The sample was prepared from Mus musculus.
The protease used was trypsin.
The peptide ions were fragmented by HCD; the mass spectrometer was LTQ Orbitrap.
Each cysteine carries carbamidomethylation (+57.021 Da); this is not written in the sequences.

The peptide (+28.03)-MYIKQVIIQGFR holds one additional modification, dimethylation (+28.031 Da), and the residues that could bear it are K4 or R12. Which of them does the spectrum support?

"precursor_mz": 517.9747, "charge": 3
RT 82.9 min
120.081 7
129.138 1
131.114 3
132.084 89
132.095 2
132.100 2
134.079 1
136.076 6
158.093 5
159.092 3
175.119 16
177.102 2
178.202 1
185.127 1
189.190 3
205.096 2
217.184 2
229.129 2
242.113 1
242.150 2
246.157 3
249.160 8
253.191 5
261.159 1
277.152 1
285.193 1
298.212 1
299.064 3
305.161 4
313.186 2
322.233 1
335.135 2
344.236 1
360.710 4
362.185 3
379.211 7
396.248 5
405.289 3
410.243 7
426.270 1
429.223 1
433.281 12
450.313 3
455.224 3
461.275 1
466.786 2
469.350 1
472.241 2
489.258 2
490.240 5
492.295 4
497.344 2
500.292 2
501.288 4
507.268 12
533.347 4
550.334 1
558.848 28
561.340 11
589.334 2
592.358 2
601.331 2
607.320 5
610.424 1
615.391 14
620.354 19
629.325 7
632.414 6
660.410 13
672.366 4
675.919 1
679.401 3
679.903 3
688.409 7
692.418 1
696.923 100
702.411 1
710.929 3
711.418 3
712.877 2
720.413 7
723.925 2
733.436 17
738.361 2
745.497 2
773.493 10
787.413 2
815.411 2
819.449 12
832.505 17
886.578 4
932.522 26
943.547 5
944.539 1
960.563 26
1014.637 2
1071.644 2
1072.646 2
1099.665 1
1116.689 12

y5 at 620.354, y7 at 832.505 and y8 at 960.563 can be explained by K4 but not by R12. The modified site is K4, giving (+28.03)-MYIK(+28.03)QVIIQGFR.

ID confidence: 0.90
Peaks accounted for: 696.923 y11 2+ | 132.084 a1 | 558.848 y9 2+ | 960.563 y8 | 620.354 y5 | 832.505 y7 | 733.436 y6 | 175.119 y1 | 615.391 y10 2+ | 1116.689 y9 | 433.281 YIK(+28.03) internal | 507.268 y4 | 561.340 YIK(+28.03)Q internal | 688.409 y11-NH3 2+ | 410.243 b6 2+ | 120.081 immonium F | 379.211 y3 | 720.413 b5 | 136.076 immonium Y | 158.093 y1-NH3 | 490.240 y4-NH3 | 360.710 b5 2+ | 305.161 y2-NH3 | 362.185 y3-NH3 | 497.344 IK(+28.03)QV internal | 466.786 b7 2+ | 177.102 GF-CO internal | 242.150 IQ internal | 592.358 b4 | 205.096 GF internal | 489.258 y4-H2O | 550.334 y9-NH3 2+ | 285.193 K(+28.03)Q internal | 692.418 a5 | 1099.665 y9-NH3